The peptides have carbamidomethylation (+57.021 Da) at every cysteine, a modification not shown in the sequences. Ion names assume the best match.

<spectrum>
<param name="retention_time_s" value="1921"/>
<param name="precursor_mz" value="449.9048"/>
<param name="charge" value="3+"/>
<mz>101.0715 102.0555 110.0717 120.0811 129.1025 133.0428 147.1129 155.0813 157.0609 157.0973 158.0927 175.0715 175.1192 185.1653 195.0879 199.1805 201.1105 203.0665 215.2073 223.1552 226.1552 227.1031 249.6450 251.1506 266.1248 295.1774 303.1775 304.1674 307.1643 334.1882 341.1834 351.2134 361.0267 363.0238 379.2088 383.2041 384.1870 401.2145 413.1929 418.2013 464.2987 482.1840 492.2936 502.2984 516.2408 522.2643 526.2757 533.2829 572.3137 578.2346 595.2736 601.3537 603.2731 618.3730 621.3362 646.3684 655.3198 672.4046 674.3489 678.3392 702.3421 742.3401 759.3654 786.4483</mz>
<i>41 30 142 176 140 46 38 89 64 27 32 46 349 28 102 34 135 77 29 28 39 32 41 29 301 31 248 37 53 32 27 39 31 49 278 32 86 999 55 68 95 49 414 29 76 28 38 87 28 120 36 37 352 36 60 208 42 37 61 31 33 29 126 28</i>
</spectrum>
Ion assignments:
175.1192 → y(1)
401.2145 → y(3)
201.1105 → y(3)(2+)
516.2408 → y(4)
603.2731 → y(5)
702.3421 → y(6)
759.3654 → y(7)
195.0879 → b(2)
266.1248 → b(3)
379.2088 → b(4)
492.2936 → b(5)
295.1774 → b(6)(2+)
646.3684 → b(7)
158.0927 → y(1)-NH3
383.2041 → y(3)-H2O
384.1870 → y(3)-NH3
742.3401 → y(7)-NH3
533.2829 → y(10)-NH3(2+)
351.2134 → a(4)
464.2987 → a(5)
618.3730 → a(7)
129.1025 → GV-CO internal
155.0813 → PG internal
157.0973 → GV internal
175.0715 → SD-CO internal
203.0665 → SD internal
227.1031 → PE internal
341.1834 → PGVS internal
102.0555 → immonium E
110.0717 → immonium H
Peptide matches:
- GHALLPGVSDPER [99%]
Elemental formula: C58H94N18O19
Monoisotopic mass: 1346.6943 Da
Precursor error: -1.3 ppm
Share of listed intensity explained: 71%
Backbone bonds with an ion: 10 of 12
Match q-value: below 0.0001
Precursor neutral mass: 1346.693 Da
Stretches of unproven order: G1-H2, P11-E12

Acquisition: Organism of origin: Frankia alni ACN14a. Recorded for this sample: strain: ACN14a. Proteolysis: trypsin. Instrument: Q Exactive.